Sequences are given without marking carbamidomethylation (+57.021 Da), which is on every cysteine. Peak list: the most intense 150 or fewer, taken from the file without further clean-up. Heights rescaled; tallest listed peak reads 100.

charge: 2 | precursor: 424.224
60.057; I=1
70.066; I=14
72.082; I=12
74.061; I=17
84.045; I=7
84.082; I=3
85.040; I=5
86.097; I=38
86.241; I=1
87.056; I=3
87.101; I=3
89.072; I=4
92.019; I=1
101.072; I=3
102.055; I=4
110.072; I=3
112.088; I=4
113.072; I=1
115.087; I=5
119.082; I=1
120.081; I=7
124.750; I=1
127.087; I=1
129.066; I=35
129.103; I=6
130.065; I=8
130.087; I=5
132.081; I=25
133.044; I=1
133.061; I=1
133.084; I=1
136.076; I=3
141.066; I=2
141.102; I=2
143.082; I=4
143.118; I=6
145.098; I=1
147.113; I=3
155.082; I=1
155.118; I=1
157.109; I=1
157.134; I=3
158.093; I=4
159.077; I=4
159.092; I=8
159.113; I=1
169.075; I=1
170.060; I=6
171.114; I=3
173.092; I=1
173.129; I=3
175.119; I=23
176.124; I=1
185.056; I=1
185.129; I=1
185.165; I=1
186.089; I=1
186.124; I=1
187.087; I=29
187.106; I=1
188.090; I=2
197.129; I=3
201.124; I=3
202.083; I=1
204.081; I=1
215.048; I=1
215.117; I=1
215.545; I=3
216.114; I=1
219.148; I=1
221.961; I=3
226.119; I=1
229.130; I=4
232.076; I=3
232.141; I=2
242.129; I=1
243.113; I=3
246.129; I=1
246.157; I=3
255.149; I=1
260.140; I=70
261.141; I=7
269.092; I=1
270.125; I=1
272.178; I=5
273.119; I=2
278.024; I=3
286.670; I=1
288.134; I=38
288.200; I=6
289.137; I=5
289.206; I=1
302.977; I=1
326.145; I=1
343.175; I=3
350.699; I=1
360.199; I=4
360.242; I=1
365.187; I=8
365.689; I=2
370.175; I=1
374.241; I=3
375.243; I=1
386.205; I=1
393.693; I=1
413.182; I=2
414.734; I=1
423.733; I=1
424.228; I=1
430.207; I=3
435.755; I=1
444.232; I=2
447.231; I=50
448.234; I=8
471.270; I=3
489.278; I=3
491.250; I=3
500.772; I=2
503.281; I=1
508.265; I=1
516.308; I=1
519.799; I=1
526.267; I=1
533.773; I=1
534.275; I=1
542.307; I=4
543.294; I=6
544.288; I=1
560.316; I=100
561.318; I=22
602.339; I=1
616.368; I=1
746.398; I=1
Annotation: a1 at 74.061, immonium L/I at 86.097, immonium N at 87.056, immonium L/I 13C at 87.101, immonium R-NH3 at 112.088, y1-H2O at 157.109, y1-NH3 at 158.093, immonium W at 159.092, internal IS-CO at 173.129, y1 at 175.119, y1 13C at 176.124, internal NA at 186.089, internal IS at 201.124, internal SN at 202.083, y4-H2O^2 at 215.117, y2-NH3 at 229.130, y2 at 246.157, a2 at 260.140, a2 13C at 261.141, b2-H2O at 270.125, internal SNA at 273.119, b2 at 288.134, b2 13C at 289.137, y3-NH3 at 343.175, y3 at 360.199, y6-NH3^2 at 365.187, y6-NH3^2 13C at 365.689, internal ISNA at 386.205, precursor^2 at 424.228, y4-NH3 at 430.207, y4 at 447.231, y4 13C at 448.234, y5-H2O at 542.307, y5-NH3 at 543.294, y5 at 560.316, y5 13C at 561.318, y6 at 746.398
Top hit: TWISNAR
How sure: very strong
Other possibilities: n/a
Modifications: none
Formula: C37H58N12O11
Calculated mass: 846.4348 Da
Bond coverage: 6 of 6
Protein: Acyl-CoA dehydrogenase (FRAAL3416, Q0RK98)
Position in protein: 157-163
Precursor neutral mass: 846.433 Da
Order taken from the database: none

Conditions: The origin of the sample is Frankia alni ACN14a. Sample details: strain: ACN14a. The proteins underwent trypsin digestion. Source instrument: Q Exactive.